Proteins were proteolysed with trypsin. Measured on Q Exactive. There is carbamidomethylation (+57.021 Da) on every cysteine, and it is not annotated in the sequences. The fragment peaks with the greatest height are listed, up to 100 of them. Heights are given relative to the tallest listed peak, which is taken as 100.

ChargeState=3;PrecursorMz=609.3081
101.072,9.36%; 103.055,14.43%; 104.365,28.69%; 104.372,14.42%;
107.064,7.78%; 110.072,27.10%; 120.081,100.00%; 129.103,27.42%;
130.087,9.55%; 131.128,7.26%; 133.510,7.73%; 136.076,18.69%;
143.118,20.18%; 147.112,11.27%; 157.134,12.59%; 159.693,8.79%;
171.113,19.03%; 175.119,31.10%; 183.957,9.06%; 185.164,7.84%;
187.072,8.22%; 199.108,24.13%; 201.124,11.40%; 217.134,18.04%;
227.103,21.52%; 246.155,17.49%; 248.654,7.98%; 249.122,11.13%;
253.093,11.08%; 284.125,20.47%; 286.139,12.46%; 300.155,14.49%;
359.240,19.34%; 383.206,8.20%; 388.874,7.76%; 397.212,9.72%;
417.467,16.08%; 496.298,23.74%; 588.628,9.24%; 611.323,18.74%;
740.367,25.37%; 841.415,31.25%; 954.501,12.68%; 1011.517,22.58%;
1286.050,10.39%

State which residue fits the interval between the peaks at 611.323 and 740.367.
Between the peaks lies a gap of 129.044, matching glutamate (E), for which the residue mass is 129.043.

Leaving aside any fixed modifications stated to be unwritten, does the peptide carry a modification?
No, nothing to report.

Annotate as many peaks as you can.
y1 +R	175.119
y2 +A	246.155
y3 +L	359.240
y4 +H	496.298
y4++	248.654
y5 +D	611.323
y6 +E	740.367
y7 +T	841.415
y8 +L	954.501
y9 +G	1011.517
a2	217.134
int(GL-CO)	143.118
int(GL)	171.113
int(EG)	187.072
int(PE-CO)	199.108
int(PE)	227.103
int(DH)	253.093
int(PEG)	284.125
int(GLD)	286.139
int(EGL)	300.155
immonium H	110.072
immonium F	120.081

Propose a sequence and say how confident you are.
FPEGLDGVGLTEDHLAR (confidence 99%)